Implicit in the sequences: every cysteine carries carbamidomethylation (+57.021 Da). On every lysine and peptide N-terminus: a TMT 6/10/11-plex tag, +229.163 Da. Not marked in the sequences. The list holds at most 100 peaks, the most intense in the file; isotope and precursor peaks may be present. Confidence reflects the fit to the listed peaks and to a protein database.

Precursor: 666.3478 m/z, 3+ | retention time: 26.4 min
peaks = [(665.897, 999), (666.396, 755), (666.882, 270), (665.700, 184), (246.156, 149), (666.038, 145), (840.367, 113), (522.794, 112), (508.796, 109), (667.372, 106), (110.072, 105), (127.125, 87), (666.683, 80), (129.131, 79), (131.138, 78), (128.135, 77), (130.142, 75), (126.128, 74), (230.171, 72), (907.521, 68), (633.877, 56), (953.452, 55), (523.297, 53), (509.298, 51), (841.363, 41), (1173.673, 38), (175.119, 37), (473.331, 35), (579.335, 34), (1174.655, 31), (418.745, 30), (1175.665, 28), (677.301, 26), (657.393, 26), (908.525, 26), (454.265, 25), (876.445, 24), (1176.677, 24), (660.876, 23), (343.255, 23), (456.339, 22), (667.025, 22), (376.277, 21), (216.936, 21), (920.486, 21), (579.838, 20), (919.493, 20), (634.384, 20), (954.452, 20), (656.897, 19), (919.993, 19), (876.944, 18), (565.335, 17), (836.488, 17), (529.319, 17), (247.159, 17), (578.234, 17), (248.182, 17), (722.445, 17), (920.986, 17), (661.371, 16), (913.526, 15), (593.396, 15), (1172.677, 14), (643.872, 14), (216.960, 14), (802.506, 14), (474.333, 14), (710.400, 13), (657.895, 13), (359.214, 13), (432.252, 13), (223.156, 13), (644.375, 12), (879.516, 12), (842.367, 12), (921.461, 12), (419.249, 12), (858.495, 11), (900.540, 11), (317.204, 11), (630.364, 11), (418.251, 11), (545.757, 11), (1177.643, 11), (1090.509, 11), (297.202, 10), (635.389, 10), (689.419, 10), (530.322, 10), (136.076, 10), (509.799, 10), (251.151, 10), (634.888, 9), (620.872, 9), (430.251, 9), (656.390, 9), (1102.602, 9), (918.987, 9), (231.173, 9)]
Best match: LIHEGGAHIYVCGDAR [99%]
Mods: only the fixed ones | Formula: C84[13C]4H138N25[15N]O25S | Explained intensity: 32% | Bonds covered: 12 of 15 | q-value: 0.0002 | Residues whose order the peaks leave open: C12-D14
Peaks accounted for:
y2	246.156
y7	840.367
b8++	522.794
immonium H	110.072
reporter	127.125
reporter	129.131
reporter	131.138
reporter	128.135
reporter	130.142
reporter	126.128
intact tag	230.171
b7	907.521
y8	953.452
b8++ iso1	523.297
y1	175.119
b9++	579.335
b6++	418.745
y6	677.301
b7 iso1	908.525
b7++	454.265
b14++	876.445
b1	343.255
b2	456.339
b9++ iso1	579.838
y8 iso1	954.452
b14++ iso1	876.944
b6	836.488
y2 iso1	247.159
y5	578.234
b4	722.445
b3	593.396
b11++	710.400
internal-IH-CO	223.156
b6++ iso1	419.249
y9++	545.757
y9	1090.509
b3++	297.202
immonium Y	136.076
internal-IH	251.151
intact tag iso1	231.173

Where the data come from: Sample organism: Rattus norvegicus. Experimental condition: material: adenohypophysis; multiplexed conditions: negative control and GnRH (gonadorelin) treated. The digestion used trypsin. Precursors were fragmented using HCD; instrument: Q Exactive HF.